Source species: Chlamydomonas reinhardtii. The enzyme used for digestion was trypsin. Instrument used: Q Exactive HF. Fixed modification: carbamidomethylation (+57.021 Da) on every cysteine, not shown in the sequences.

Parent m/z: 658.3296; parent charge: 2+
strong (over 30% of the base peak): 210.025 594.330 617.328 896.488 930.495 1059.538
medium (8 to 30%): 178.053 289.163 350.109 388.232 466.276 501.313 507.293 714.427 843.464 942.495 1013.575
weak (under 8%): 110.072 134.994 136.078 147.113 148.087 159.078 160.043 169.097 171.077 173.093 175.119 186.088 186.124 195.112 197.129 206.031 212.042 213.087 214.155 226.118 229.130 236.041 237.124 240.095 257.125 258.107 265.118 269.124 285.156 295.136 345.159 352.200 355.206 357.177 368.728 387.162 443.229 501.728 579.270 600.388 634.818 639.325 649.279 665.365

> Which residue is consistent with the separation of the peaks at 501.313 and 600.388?
A residue mass of 99.068, that of valine (V), matches the observed gap of 99.075.

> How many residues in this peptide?
13 residues in total.

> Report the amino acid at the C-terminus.
The residue is arginine (R).

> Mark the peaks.
175.119 y1 +R; 289.163 y3 +GG; 388.232 y4 +V; 501.313 y5 +I; 600.388 y6 +V; 714.427 y7 +N; 843.464 y8 +E; 930.495 y9 +S; 1059.538 y10 +E; 257.125 b3 +AGQ; 240.095 b3-NH3; 229.130 a3

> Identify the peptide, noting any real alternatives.
* AGQESENVIVGGR	strong

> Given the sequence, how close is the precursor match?
The theoretical value, m/z 658.3337, yields a relative error of -6.2 ppm.

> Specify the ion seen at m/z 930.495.
At m/z 930.495 the ion is y9, which denotes the last 9 residues (SENVIVGGR), charge 1+.